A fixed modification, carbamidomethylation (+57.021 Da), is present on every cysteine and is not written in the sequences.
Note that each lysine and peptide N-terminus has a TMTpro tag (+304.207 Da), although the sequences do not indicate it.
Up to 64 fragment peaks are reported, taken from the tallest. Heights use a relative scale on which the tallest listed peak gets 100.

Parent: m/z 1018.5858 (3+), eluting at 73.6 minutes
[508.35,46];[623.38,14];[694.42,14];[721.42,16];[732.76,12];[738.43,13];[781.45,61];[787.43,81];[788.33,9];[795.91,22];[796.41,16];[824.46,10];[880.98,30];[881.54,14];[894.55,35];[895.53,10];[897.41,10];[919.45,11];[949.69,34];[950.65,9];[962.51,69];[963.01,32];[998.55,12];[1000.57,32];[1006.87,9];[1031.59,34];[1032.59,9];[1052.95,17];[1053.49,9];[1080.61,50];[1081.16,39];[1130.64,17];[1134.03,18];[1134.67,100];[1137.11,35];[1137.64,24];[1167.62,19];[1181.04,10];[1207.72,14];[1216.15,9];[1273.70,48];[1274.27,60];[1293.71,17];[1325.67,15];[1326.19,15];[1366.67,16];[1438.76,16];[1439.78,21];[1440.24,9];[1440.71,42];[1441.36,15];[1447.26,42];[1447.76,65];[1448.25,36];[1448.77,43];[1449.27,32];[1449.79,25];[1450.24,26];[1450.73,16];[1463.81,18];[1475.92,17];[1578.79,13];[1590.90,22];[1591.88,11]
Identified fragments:
508.35,y2+
623.38,y3+
694.42,y4+
732.76,y11++
738.43,b9++
781.45,y5+
795.91,b10++
824.46,b11++
880.98,b12++
894.55,y6+
895.53,y6+ 13C
897.41,y14++
949.69,b3+
950.65,b3+ 13C
962.51,b13++
1031.59,y7+
1032.59,y7+ 13C
1052.95,y18++
1080.61,b15++
1130.64,y8+
1137.11,b16++
1181.04,b17++
1216.15,b18++
1273.70,b19++
1293.71,y9+
1326.19,y20++
1463.81,y11+
1475.92,b9+
1578.79,y12+
1590.90,b10+
1591.88,b10+ 13C
Match: VIKPGGTVDDGIYVHLSADGK
ID confidence: very strong
Modifications: only the fixed ones; Chemical formula: C119[13C]21H228N28[15N]6O40; Theoretical neutral mass: 3052.7379 Da; Mass error: -0.8 ppm; Source protein: Uncharacterized protein (KY5_3090, A0A291Q967); Neutral mass: 3052.736 Da; Stretches of unproven order: I2-K3, P4-T7, V8-D9, G20-K21

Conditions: This one is from Streptomyces formicae. The sample: material: whole-cell biomass; medium: SFM agar; time: 5 days growth. The proteins were cleaved with trypsin. For these measurements the instrument was Orbitrap Eclipse and fragmentation was done by CID. The fragment scans are low resolution (about ±0.5 m/z).